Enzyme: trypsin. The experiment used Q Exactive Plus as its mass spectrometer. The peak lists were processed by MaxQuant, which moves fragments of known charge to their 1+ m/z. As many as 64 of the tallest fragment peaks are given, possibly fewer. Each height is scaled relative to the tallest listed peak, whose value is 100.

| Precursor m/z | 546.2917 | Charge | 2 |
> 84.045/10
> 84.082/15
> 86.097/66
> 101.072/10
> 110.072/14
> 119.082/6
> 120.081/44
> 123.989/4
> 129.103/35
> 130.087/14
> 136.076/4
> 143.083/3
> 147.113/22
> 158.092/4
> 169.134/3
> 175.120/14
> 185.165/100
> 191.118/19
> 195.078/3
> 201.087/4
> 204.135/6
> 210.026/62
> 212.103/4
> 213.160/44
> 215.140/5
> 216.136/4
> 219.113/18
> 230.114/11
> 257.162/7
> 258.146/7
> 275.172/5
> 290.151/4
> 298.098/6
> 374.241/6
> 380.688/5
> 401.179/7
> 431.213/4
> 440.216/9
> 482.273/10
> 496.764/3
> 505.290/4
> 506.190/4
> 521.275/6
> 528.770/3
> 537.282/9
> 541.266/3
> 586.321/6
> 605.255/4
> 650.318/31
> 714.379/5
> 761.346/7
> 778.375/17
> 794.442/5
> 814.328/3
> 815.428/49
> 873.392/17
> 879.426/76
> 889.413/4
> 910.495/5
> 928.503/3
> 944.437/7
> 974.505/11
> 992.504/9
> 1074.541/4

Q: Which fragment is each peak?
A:
- imm(E-H2O), 84.05
- imm(K-NH3), 84.08
- imm(L/I), 86.10
- imm(Q), 101.07
- y1-H2O, 129.10
- y1-NH3, 130.09
- y1, 147.11
- a2, 185.17
- int. TQ-H2O, 212.10
- b2, 213.16
- int. LT, 215.14
- int. TQ, 230.11
- y2-H2O, 257.16
- y2-NH3, 258.15
- y2, 275.17
- y3, 374.24
- y6-H2O(2+), 380.69
- y7-H2O(2+), 431.21
- y7(2+), 440.22
- y8(2+), 496.76
- int. TQEM(ox), 506.19
- y4, 521.28
- precursor-H2O(2+), 537.28
- y5-CH4SO, 586.32
- y5, 650.32
- y6-CH4SO, 714.38
- y6-NH3, 761.35
- y6, 778.38
- y7-CH4SO, 815.43
- y7, 879.43
- y8-H2O, 974.51
- y8, 992.50

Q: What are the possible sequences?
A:
* VLTQEM(ox)VQK | 0.99

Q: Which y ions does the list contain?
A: y1, y2, y3, y4, y5, y6, y7 and y8.

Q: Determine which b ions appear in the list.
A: b2.

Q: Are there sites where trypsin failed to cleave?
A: No site was missed.